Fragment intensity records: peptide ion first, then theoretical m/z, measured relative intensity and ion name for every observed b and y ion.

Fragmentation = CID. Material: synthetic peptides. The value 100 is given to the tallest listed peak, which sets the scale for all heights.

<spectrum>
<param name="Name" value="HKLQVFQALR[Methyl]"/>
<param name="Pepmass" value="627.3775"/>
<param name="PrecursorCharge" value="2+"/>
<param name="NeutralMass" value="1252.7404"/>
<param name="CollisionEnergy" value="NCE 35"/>
<ms2>
  <ion mz="189.135" rel="2" assignment="y1+"/>
  <ion mz="266.161" rel="15" assignment="b2+"/>
  <ion mz="302.219" rel="2" assignment="y2+"/>
  <ion mz="373.256" rel="3" assignment="y3+"/>
  <ion mz="379.245" rel="7" assignment="b3+"/>
  <ion mz="476.772" rel="2" assignment="b8++"/>
  <ion mz="501.314" rel="4" assignment="y4+"/>
  <ion mz="507.304" rel="5" assignment="b4+"/>
  <ion mz="533.314" rel="1" assignment="b9++"/>
  <ion mz="558.848" rel="62" assignment="y9++"/>
  <ion mz="606.372" rel="10" assignment="b5+"/>
  <ion mz="648.383" rel="18" assignment="y5+"/>
  <ion mz="747.451" rel="15" assignment="y6+"/>
  <ion mz="753.441" rel="3" assignment="b6+"/>
  <ion mz="875.510" rel="38" assignment="y7+"/>
  <ion mz="881.499" rel="2" assignment="b7+"/>
  <ion mz="952.536" rel="2" assignment="b8+"/>
  <ion mz="988.594" rel="100" assignment="y8+"/>
  <ion mz="1065.620" rel="7" assignment="b9+"/>
  <ion mz="1116.689" rel="4" assignment="y9+"/>
</ms2>
</spectrum>

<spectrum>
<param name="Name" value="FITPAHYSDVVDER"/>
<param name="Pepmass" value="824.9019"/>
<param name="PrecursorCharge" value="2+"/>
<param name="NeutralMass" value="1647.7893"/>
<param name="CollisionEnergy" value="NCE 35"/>
<ms2>
  <ion mz="261.160" rel="3" assignment="b2+"/>
  <ion mz="304.162" rel="37" assignment="y2+"/>
  <ion mz="362.207" rel="4" assignment="b3+"/>
  <ion mz="419.188" rel="3" assignment="y3+"/>
  <ion mz="518.257" rel="4" assignment="y4+"/>
  <ion mz="530.297" rel="2" assignment="b5+"/>
  <ion mz="560.257" rel="24" assignment="y9++"/>
  <ion mz="595.775" rel="6" assignment="y10++"/>
  <ion mz="617.325" rel="26" assignment="y5+"/>
  <ion mz="644.302" rel="100" assignment="y11++"/>
  <ion mz="667.356" rel="7" assignment="b6+"/>
  <ion mz="673.325" rel="4" assignment="b12++"/>
  <ion mz="694.826" rel="64" assignment="y12++"/>
  <ion mz="732.352" rel="5" assignment="y6+"/>
  <ion mz="751.368" rel="4" assignment="y13++"/>
  <ion mz="819.384" rel="5" assignment="y7+"/>
  <ion mz="830.420" rel="1" assignment="b7+"/>
  <ion mz="917.452" rel="2" assignment="b8+"/>
  <ion mz="982.448" rel="34" assignment="y8+"/>
  <ion mz="1032.479" rel="13" assignment="b9+"/>
  <ion mz="1119.506" rel="18" assignment="y9+"/>
  <ion mz="1131.547" rel="10" assignment="b10+"/>
  <ion mz="1190.544" rel="5" assignment="y10+"/>
  <ion mz="1230.615" rel="4" assignment="b11+"/>
  <ion mz="1287.596" rel="29" assignment="y11+"/>
  <ion mz="1345.642" rel="30" assignment="b12+"/>
  <ion mz="1388.644" rel="5" assignment="y12+"/>
  <ion mz="1474.685" rel="3" assignment="b13+"/>
</ms2>
</spectrum>

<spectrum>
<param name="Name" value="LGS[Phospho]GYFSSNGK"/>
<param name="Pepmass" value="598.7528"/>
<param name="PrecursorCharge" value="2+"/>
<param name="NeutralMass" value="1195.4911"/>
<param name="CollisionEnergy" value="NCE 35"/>
<ms2>
  <ion mz="204.134" rel="2" assignment="y2+"/>
  <ion mz="318.177" rel="6" assignment="y3+"/>
  <ion mz="320.158" rel="2" assignment="y6++"/>
  <ion mz="338.111" rel="12" assignment="b3+"/>
  <ion mz="395.133" rel="1" assignment="b4+"/>
  <ion mz="401.690" rel="2" assignment="y7++"/>
  <ion mz="405.209" rel="21" assignment="y4+"/>
  <ion mz="492.241" rel="55" assignment="y5+"/>
  <ion mz="513.700" rel="6" assignment="y9++"/>
  <ion mz="542.211" rel="16" assignment="y10++"/>
  <ion mz="558.196" rel="9" assignment="b5+"/>
  <ion mz="639.310" rel="100" assignment="y6+"/>
  <ion mz="705.264" rel="3" assignment="b6+"/>
  <ion mz="792.296" rel="2" assignment="b7+"/>
  <ion mz="802.373" rel="15" assignment="y7+"/>
  <ion mz="859.394" rel="22" assignment="y8+"/>
  <ion mz="879.328" rel="2" assignment="b8+"/>
  <ion mz="993.371" rel="3" assignment="b9+"/>
  <ion mz="1026.393" rel="8" assignment="y9+"/>
  <ion mz="1050.393" rel="4" assignment="b10+"/>
  <ion mz="1083.414" rel="7" assignment="y10+"/>
</ms2>
</spectrum>

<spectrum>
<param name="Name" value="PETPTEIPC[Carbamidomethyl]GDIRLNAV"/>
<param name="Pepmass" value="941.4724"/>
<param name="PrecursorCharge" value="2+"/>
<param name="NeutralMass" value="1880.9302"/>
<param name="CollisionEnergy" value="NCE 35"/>
<ms2>
  <ion mz="328.150" rel="7" assignment="b3+"/>
  <ion mz="429.246" rel="2" assignment="y8++"/>
  <ion mz="557.787" rel="3" assignment="y10++"/>
  <ion mz="572.352" rel="5" assignment="y5+"/>
  <ion mz="655.293" rel="7" assignment="b6+"/>
  <ion mz="685.436" rel="21" assignment="y6+"/>
  <ion mz="768.377" rel="26" assignment="b7+"/>
  <ion mz="777.901" rel="14" assignment="y14++"/>
  <ion mz="790.393" rel="3" assignment="b14++"/>
  <ion mz="828.425" rel="15" assignment="y15++"/>
  <ion mz="847.414" rel="8" assignment="b15++"/>
  <ion mz="857.484" rel="2" assignment="y8+"/>
  <ion mz="865.430" rel="1" assignment="b8+"/>
  <ion mz="882.933" rel="3" assignment="b16++"/>
  <ion mz="1017.515" rel="2" assignment="y9+"/>
  <ion mz="1114.567" rel="100" assignment="y10+"/>
  <ion mz="1197.509" rel="10" assignment="b11+"/>
  <ion mz="1227.651" rel="12" assignment="y11+"/>
  <ion mz="1310.593" rel="1" assignment="b12+"/>
  <ion mz="1356.694" rel="2" assignment="y12+"/>
  <ion mz="1466.694" rel="2" assignment="b13+"/>
  <ion mz="1554.794" rel="6" assignment="y14+"/>
</ms2>
</spectrum>

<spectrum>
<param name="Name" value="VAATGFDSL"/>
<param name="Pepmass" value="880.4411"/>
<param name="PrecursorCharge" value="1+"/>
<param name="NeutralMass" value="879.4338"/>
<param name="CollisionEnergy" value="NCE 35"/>
<ms2>
  <ion mz="334.161" rel="2" assignment="y3+"/>
  <ion mz="343.198" rel="3" assignment="b4+"/>
  <ion mz="400.219" rel="6" assignment="b5+"/>
  <ion mz="481.229" rel="5" assignment="y4+"/>
  <ion mz="538.251" rel="21" assignment="y5+"/>
  <ion mz="547.287" rel="29" assignment="b6+"/>
  <ion mz="639.298" rel="100" assignment="y6+"/>
  <ion mz="662.314" rel="77" assignment="b7+"/>
  <ion mz="710.336" rel="86" assignment="y7+"/>
  <ion mz="749.346" rel="50" assignment="b8+"/>
  <ion mz="781.373" rel="12" assignment="y8+"/>
</ms2>
</spectrum>

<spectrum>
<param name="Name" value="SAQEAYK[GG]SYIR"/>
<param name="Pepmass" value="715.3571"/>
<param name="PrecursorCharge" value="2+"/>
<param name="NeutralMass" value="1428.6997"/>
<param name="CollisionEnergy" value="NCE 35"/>
<ms2>
  <ion mz="287.135" rel="6" assignment="b3+"/>
  <ion mz="288.203" rel="15" assignment="y2+"/>
  <ion mz="416.178" rel="13" assignment="b4+"/>
  <ion mz="446.712" rel="2" assignment="b7++"/>
  <ion mz="451.266" rel="33" assignment="y3+"/>
  <ion mz="472.253" rel="3" assignment="y6++"/>
  <ion mz="487.215" rel="21" assignment="b5+"/>
  <ion mz="507.772" rel="3" assignment="y7++"/>
  <ion mz="538.298" rel="100" assignment="y4+"/>
  <ion mz="571.759" rel="2" assignment="b9++"/>
  <ion mz="628.301" rel="77" assignment="b10++"/>
  <ion mz="636.323" rel="31" assignment="y9++"/>
  <ion mz="650.278" rel="28" assignment="b6+"/>
  <ion mz="671.841" rel="7" assignment="y10++"/>
  <ion mz="780.436" rel="79" assignment="y5+"/>
  <ion mz="892.416" rel="43" assignment="b7+"/>
  <ion mz="943.500" rel="97" assignment="y6+"/>
  <ion mz="979.448" rel="13" assignment="b8+"/>
  <ion mz="1014.537" rel="60" assignment="y7+"/>
  <ion mz="1142.511" rel="9" assignment="b9+"/>
  <ion mz="1143.579" rel="45" assignment="y8+"/>
  <ion mz="1255.595" rel="24" assignment="b10+"/>
  <ion mz="1271.638" rel="2" assignment="y9+"/>
</ms2>
</spectrum>

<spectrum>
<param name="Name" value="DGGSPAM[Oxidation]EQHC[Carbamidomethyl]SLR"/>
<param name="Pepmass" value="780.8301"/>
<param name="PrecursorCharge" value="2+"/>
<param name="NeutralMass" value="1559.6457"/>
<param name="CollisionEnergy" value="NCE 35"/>
<ms2>
  <ion mz="288.203" rel="2" assignment="y2+"/>
  <ion mz="317.109" rel="1" assignment="b4+"/>
  <ion mz="375.235" rel="8" assignment="y3+"/>
  <ion mz="485.199" rel="2" assignment="b6+"/>
  <ion mz="535.266" rel="25" assignment="y4+"/>
  <ion mz="538.734" rel="5" assignment="y8++"/>
  <ion mz="574.253" rel="2" assignment="y9++"/>
  <ion mz="622.779" rel="100" assignment="y10++"/>
  <ion mz="632.234" rel="1" assignment="b7+"/>
  <ion mz="666.295" rel="13" assignment="y11++"/>
  <ion mz="672.325" rel="27" assignment="y5+"/>
  <ion mz="694.806" rel="12" assignment="y12++"/>
  <ion mz="723.317" rel="88" assignment="y13++"/>
  <ion mz="761.277" rel="2" assignment="b8+"/>
  <ion mz="800.383" rel="17" assignment="y6+"/>
  <ion mz="889.336" rel="3" assignment="b9+"/>
  <ion mz="929.426" rel="19" assignment="y7+"/>
  <ion mz="1026.395" rel="9" assignment="b10+"/>
  <ion mz="1076.461" rel="9" assignment="y8+"/>
  <ion mz="1147.498" rel="5" assignment="y9+"/>
  <ion mz="1186.425" rel="5" assignment="b11+"/>
  <ion mz="1244.551" rel="13" assignment="y10+"/>
  <ion mz="1273.457" rel="1" assignment="b12+"/>
  <ion mz="1386.541" rel="5" assignment="b13+"/>
</ms2>
</spectrum>

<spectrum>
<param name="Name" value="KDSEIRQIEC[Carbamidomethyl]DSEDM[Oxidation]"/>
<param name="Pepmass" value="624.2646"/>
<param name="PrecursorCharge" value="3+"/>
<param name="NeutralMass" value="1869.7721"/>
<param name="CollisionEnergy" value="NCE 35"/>
<ms2>
  <ion mz="281.080" rel="11" assignment="y2+"/>
  <ion mz="365.198" rel="1" assignment="b6++"/>
  <ion mz="429.227" rel="1" assignment="b7++"/>
  <ion mz="460.204" rel="1" assignment="b4+"/>
  <ion mz="485.769" rel="18" assignment="b8++"/>
  <ion mz="497.155" rel="3" assignment="y4+"/>
  <ion mz="550.291" rel="23" assignment="b9++"/>
  <ion mz="573.288" rel="2" assignment="b5+"/>
  <ion mz="612.182" rel="48" assignment="y5+"/>
  <ion mz="630.306" rel="3" assignment="b10++"/>
  <ion mz="687.820" rel="17" assignment="b11++"/>
  <ion mz="706.295" rel="1" assignment="y11++"/>
  <ion mz="731.336" rel="16" assignment="b12++"/>
  <ion mz="770.816" rel="1" assignment="y12++"/>
  <ion mz="772.212" rel="4" assignment="y6+"/>
  <ion mz="795.857" rel="75" assignment="b13++"/>
  <ion mz="853.370" rel="100" assignment="b14++"/>
  <ion mz="871.846" rel="2" assignment="y14++"/>
  <ion mz="901.255" rel="4" assignment="y7+"/>
  <ion mz="970.532" rel="2" assignment="b8+"/>
</ms2>
</spectrum>

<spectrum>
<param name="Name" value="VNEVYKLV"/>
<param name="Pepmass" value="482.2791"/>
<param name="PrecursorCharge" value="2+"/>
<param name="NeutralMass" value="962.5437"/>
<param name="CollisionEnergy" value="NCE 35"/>
<ms2>
  <ion mz="214.119" rel="40" assignment="b2+"/>
  <ion mz="231.170" rel="18" assignment="y2+"/>
  <ion mz="261.668" rel="2" assignment="y4++"/>
  <ion mz="343.161" rel="46" assignment="b3+"/>
  <ion mz="359.265" rel="23" assignment="y3+"/>
  <ion mz="367.198" rel="4" assignment="b6++"/>
  <ion mz="375.723" rel="2" assignment="y6++"/>
  <ion mz="423.740" rel="29" assignment="b7++"/>
  <ion mz="432.745" rel="14" assignment="y7++"/>
  <ion mz="442.230" rel="35" assignment="b4+"/>
  <ion mz="522.329" rel="100" assignment="y4+"/>
  <ion mz="605.293" rel="17" assignment="b5+"/>
  <ion mz="621.397" rel="58" assignment="y5+"/>
  <ion mz="733.388" rel="22" assignment="b6+"/>
  <ion mz="750.440" rel="91" assignment="y6+"/>
  <ion mz="846.472" rel="54" assignment="b7+"/>
  <ion mz="864.483" rel="13" assignment="y7+"/>
</ms2>
</spectrum>

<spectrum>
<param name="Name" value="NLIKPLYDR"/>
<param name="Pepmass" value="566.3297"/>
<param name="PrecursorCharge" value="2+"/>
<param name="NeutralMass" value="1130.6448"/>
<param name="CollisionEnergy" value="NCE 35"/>
<ms2>
  <ion mz="175.119" rel="4" assignment="y1+"/>
  <ion mz="228.134" rel="12" assignment="b2+"/>
  <ion mz="332.177" rel="2" assignment="y5++"/>
  <ion mz="341.218" rel="29" assignment="b3+"/>
  <ion mz="396.224" rel="7" assignment="y6++"/>
  <ion mz="452.766" rel="9" assignment="y7++"/>
  <ion mz="453.209" rel="4" assignment="y3+"/>
  <ion mz="509.308" rel="8" assignment="y8++"/>
  <ion mz="663.346" rel="100" assignment="y5+"/>
  <ion mz="791.441" rel="57" assignment="y6+"/>
  <ion mz="904.525" rel="27" assignment="y7+"/>
  <ion mz="957.540" rel="10" assignment="b8+"/>
</ms2>
</spectrum>

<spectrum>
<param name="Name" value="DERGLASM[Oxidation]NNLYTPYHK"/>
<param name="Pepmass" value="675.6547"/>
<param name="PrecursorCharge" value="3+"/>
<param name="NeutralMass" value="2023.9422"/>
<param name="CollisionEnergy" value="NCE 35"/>
<ms2>
  <ion mz="284.172" rel="5" assignment="y2+"/>
  <ion mz="286.145" rel="10" assignment="b5++"/>
  <ion mz="321.664" rel="2" assignment="b6++"/>
  <ion mz="401.178" rel="5" assignment="b3+"/>
  <ion mz="404.703" rel="7" assignment="y6++"/>
  <ion mz="438.698" rel="5" assignment="b8++"/>
  <ion mz="447.235" rel="5" assignment="y3+"/>
  <ion mz="458.199" rel="5" assignment="b4+"/>
  <ion mz="461.245" rel="7" assignment="y7++"/>
  <ion mz="495.719" rel="10" assignment="b9++"/>
  <ion mz="518.267" rel="7" assignment="y8++"/>
  <ion mz="544.288" rel="67" assignment="y4+"/>
  <ion mz="552.741" rel="48" assignment="b10++"/>
  <ion mz="571.283" rel="21" assignment="b5+"/>
  <ion mz="575.288" rel="12" assignment="y9++"/>
  <ion mz="609.283" rel="93" assignment="b11++"/>
  <ion mz="642.321" rel="60" assignment="b6+"/>
  <ion mz="645.336" rel="71" assignment="y5+"/>
  <ion mz="648.806" rel="76" assignment="y10++"/>
  <ion mz="690.814" rel="10" assignment="b12++"/>
  <ion mz="692.322" rel="7" assignment="y11++"/>
  <ion mz="727.840" rel="14" assignment="y12++"/>
  <ion mz="729.353" rel="14" assignment="b7+"/>
  <ion mz="741.338" rel="7" assignment="b13++"/>
  <ion mz="784.382" rel="7" assignment="y13++"/>
  <ion mz="789.865" rel="14" assignment="b14++"/>
  <ion mz="808.399" rel="100" assignment="y6+"/>
  <ion mz="812.893" rel="5" assignment="y14++"/>
  <ion mz="871.396" rel="5" assignment="b15++"/>
  <ion mz="876.388" rel="17" assignment="b8+"/>
  <ion mz="890.944" rel="7" assignment="y15++"/>
  <ion mz="921.483" rel="31" assignment="y7+"/>
  <ion mz="939.926" rel="17" assignment="b16++"/>
  <ion mz="955.465" rel="2" assignment="y16++"/>
  <ion mz="990.431" rel="7" assignment="b9+"/>
  <ion mz="1035.526" rel="10" assignment="y8+"/>
  <ion mz="1104.474" rel="10" assignment="b10+"/>
  <ion mz="1149.569" rel="7" assignment="y9+"/>
  <ion mz="1217.558" rel="5" assignment="b11+"/>
</ms2>
</spectrum>